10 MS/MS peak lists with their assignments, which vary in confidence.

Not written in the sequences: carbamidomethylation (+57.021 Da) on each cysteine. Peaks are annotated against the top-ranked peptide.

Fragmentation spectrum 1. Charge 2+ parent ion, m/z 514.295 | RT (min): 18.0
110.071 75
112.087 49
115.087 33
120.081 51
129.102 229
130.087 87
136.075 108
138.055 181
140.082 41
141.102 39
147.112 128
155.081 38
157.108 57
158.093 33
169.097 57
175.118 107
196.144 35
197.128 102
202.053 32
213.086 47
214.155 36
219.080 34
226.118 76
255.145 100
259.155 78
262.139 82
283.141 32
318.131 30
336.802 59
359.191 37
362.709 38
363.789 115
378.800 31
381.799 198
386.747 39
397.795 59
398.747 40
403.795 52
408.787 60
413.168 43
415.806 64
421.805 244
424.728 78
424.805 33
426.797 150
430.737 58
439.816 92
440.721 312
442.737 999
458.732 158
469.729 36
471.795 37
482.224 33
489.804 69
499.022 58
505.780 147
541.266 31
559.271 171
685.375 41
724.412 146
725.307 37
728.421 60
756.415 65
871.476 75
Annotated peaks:
505.780 precursor-NH3++
724.412 y8
175.118 y1
255.145 y2-NH3
871.476 y9
756.415 b8
728.421 a8
157.108 y1-H2O
120.081 Imm-F
112.087 Imm-R-NH3
685.375 b7
362.709 y8++
158.093 y1-NH3
Match: RFPGVAGAPR
Estimated probability: 90%
Elemental formula: C46H74N16O11 | Cleavages seen: 5 of 9 | Measured neutral mass: 1026.575 Da

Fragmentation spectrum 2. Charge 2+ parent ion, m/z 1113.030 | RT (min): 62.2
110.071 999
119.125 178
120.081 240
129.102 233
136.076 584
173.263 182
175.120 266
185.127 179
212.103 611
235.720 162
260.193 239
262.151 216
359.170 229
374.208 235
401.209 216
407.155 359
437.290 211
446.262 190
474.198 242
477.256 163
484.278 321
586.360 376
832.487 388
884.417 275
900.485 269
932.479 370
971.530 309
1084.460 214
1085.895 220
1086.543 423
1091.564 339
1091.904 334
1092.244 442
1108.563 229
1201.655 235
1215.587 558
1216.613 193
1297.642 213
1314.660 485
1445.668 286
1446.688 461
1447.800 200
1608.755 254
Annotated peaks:
136.076 Imm-Y
1215.587 y13
1314.660 y14
1086.543 y12
586.360 y6
407.155 b3
971.530 y11
900.485 y10
175.120 y1
1608.755 y16
374.208 internal-PLY
1297.642 y14-NH3
477.256 y11-H2O++
Match: YENPLYMVEDAGAADLIAGGR
Estimated probability: 90%
Elemental formula: C97H149N25O33S | Cleavages seen: 9 of 20 | Measured neutral mass: 2224.045 Da

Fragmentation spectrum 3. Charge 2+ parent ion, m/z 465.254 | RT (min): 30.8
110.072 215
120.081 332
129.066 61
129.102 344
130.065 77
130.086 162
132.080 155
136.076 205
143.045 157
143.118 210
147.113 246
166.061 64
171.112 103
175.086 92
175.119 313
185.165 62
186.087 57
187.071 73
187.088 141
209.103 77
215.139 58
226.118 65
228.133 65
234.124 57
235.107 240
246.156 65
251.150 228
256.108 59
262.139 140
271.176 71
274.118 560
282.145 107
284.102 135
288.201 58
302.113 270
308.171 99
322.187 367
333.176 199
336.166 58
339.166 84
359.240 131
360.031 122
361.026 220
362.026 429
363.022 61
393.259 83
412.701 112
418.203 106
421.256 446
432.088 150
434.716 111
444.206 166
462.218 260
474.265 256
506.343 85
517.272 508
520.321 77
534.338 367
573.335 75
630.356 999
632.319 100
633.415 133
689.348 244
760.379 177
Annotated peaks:
630.356 y6
175.119 y1
474.265 y4
359.240 y3
282.145 b3-H2O
339.166 b4-H2O
573.335 y5
187.071 b2
246.156 y2
Match: EGLGVDIAR
Estimated probability: 50%
Alternatives: EGIGVDIAR (confidence 50%)
Measured neutral mass: 928.493 Da

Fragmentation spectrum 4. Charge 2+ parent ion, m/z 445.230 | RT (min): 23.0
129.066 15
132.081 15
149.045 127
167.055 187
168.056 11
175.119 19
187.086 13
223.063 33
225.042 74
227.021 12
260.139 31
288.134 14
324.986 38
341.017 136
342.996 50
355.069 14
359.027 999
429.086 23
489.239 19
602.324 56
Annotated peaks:
602.324 y5
260.139 a2
489.239 y4
175.119 y1
288.134 b2
Match: TWLNAER
Estimated probability: 90%
Elemental formula: C39H60N12O12 | Cleavages seen: 3 of 6 | Measured neutral mass: 888.445 Da

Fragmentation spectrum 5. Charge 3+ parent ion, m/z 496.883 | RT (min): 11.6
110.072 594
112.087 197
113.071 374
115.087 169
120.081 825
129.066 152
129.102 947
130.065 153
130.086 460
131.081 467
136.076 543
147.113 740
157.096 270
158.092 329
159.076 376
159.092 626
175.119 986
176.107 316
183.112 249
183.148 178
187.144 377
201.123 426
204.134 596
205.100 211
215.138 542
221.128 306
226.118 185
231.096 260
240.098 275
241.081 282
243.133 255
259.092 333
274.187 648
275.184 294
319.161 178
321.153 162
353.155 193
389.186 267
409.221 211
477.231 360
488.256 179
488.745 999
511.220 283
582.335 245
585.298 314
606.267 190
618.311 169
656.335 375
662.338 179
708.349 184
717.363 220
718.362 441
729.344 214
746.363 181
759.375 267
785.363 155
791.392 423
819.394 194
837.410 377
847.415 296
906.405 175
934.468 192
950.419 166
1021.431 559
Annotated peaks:
129.102 y1-H2O
147.113 y1
159.092 Imm-W
204.134 y2
110.072 Imm-H
131.081 a2
130.086 y1-NH3
159.076 b2
477.231 y5
353.155 internal-GHSA
606.267 y6
319.161 y3
950.419 y9
Match: GTGEGHSAWESADGK
Estimated probability: 99%
Elemental formula: C61H89N19O25 | Cleavages seen: 7 of 14 | Measured neutral mass: 1487.627 Da

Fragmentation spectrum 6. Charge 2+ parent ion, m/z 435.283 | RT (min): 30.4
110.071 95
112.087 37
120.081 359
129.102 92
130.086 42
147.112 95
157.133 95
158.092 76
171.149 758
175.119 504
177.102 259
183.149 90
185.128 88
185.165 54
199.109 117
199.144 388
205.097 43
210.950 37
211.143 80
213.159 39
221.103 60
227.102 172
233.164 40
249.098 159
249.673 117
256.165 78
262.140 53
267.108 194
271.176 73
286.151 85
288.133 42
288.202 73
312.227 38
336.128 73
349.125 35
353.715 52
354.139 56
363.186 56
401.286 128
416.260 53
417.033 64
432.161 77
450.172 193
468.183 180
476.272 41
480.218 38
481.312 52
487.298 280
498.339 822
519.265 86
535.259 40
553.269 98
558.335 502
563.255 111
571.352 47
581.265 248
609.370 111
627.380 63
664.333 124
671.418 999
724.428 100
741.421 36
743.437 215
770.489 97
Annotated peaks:
671.418 y6
171.149 a2
175.119 y1
558.335 y5
199.144 b2
487.298 y4
770.489 y7
286.151 y2-NH3
256.165 internal-LAA
158.092 y1-NH3
416.260 y3
312.227 b3
112.087 Imm-R-NH3
Match: VVLAALQR
Estimated probability: 50%
Alternatives: VVLAAIQR (confidence 50%)
Measured neutral mass: 868.551 Da

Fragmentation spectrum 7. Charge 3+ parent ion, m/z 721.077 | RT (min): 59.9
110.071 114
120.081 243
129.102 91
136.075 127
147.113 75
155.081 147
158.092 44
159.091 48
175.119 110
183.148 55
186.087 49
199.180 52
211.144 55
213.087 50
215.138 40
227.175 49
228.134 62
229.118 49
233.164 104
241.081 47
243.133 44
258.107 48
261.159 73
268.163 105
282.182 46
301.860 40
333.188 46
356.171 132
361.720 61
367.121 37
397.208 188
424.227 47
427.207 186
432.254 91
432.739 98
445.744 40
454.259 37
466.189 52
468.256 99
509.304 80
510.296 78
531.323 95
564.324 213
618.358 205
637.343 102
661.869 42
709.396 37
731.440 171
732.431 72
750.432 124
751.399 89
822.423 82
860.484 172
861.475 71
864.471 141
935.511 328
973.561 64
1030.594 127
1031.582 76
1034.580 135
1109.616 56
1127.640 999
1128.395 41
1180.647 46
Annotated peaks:
1127.640 y11
935.511 b9
120.081 Imm-F
564.324 y11++
618.358 y6
397.208 internal-PGLE
427.207 b4
860.484 y8
731.440 y7
155.081 internal-PG
864.471 b8
1034.580 b10
356.171 b3
1030.594 y10
750.432 b7
110.071 Imm-H
175.119 y1
268.163 internal-AVP
637.343 b6
468.256 b9++
432.739 b8++
531.323 y5
432.254 y4
509.304 internal-PLINA
973.561 y9
228.134 internal-IN
1109.616 y11-H2O
211.144 internal-PL
183.148 internal-PL-CO
199.180 internal-LI-CO
227.175 internal-LI
186.087 internal-NA
424.227 b8-NH3++
333.188 y3
282.182 internal-APL
243.133 internal-LE
158.092 y1-NH3
215.138 internal-LE-CO
Match: AFHAPLINAVPGLELSVVASR
Estimated probability: 99%
Elemental formula: C99H161N27O27 | Cleavages seen: 16 of 20 | Measured neutral mass: 2160.209 Da

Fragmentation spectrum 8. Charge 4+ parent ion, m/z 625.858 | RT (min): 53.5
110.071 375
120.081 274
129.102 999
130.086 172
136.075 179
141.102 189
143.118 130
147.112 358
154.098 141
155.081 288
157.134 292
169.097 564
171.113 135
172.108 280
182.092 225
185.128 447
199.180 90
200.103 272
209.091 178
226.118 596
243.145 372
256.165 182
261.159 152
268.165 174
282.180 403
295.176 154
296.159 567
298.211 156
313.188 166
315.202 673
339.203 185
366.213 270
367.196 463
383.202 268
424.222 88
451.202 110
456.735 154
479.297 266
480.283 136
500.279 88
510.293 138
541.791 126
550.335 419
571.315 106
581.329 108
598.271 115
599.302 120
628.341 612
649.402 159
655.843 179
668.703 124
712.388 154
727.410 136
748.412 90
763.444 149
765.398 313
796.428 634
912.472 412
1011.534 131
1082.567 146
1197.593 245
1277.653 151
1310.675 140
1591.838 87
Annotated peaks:
129.102 y1-H2O
315.202 y3
796.428 y16++
628.341 y7
226.118 internal-QP
296.159 b3-NH3
169.097 internal-PA
367.196 b4-NH3
185.128 internal-AL
550.335 b6-H2O
912.472 y9
282.180 internal-PAI
110.071 Imm-H
243.145 internal-NK
147.112 y1
765.398 y8
157.134 internal-AL-CO
172.108 a2
120.081 Imm-F
200.103 b2
366.213 b4-H2O
383.202 y8++
479.297 b5-H2O
1197.593 y12
182.092 b2-H2O
141.102 internal-PA-CO
256.165 internal-ALA
655.843 y13++
130.086 y1-NH3
313.188 b3
649.402 b7-H2O
298.211 internal-LAL
295.176 b3-H2O
456.735 y9++
712.388 y14++
763.444 b8-H2O
1082.567 y11
1310.675 y13
510.293 internal-PAIID
480.283 b5-NH3
171.113 internal-AV
1011.534 y10
143.118 internal-AV-CO
541.791 y11++
668.703 y20+++
599.302 y12++
581.329 internal-PAIIDA
571.315 y6
500.279 y5
1591.838 y16
Match: QALALAVNKPAIIDAVFHGAGQPAK
Estimated probability: 99%
Elemental formula: C114H186N32O31 | Cleavages seen: 16 of 24 | Measured neutral mass: 2499.403 Da

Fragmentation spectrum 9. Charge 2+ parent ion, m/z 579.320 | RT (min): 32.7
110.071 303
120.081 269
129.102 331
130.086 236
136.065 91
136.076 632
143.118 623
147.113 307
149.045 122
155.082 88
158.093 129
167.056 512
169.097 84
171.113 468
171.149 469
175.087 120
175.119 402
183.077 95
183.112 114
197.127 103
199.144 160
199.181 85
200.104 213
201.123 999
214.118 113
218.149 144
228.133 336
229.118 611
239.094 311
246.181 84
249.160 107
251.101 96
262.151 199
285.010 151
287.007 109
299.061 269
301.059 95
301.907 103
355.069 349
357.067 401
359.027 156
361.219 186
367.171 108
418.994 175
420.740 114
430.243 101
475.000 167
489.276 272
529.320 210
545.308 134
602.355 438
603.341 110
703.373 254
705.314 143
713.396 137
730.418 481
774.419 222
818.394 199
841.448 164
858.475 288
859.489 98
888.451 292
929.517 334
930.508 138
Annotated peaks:
201.123 a2
229.118 b2
730.418 y6
602.355 y5
175.119 y1
929.517 y8
858.475 y7
489.276 y4
262.151 y2
361.219 y3
841.448 y7-NH3
713.396 y6-NH3
158.093 y1-NH3
420.740 y7-H2O++
Match: DLAQQLQVSR
Estimated probability: 99%
Elemental formula: C48H84N16O17 | Cleavages seen: 8 of 9 | Measured neutral mass: 1156.625 Da

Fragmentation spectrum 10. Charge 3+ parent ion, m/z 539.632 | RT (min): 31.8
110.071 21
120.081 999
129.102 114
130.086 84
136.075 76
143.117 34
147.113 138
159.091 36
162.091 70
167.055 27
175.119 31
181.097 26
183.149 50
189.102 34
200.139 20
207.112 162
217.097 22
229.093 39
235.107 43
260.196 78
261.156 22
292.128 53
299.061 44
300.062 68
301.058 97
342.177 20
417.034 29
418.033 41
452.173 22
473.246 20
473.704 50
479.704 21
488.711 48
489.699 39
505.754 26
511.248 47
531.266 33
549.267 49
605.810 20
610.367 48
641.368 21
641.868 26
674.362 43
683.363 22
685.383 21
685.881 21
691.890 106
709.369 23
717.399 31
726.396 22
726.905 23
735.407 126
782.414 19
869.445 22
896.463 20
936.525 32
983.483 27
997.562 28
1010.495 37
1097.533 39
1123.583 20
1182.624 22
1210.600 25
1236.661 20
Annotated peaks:
120.081 Imm-F
207.112 a2
147.113 y1
735.407 y13++
129.102 y1-H2O
691.890 y12++
130.086 y1-NH3
260.196 y2
511.248 internal-PEAVN
235.107 b2
229.093 internal-NN
997.562 y9
641.868 y11++ iso1
726.905 y13-H2O++ iso1
726.396 y13-H2O++
217.097 b2-H2O
641.368 y11++
473.246 internal-STQR
342.177 internal-NNL
Match: FSTQRPEAVNNLLK
Estimated probability: 90%
Elemental formula: C71H117N21O22 | Cleavages seen: 6 of 13 | Measured neutral mass: 1615.874 Da

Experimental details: The peptides come from proteins digested with trypsin. For these measurements the instrument was Q Exactive and fragmentation was done by HCD.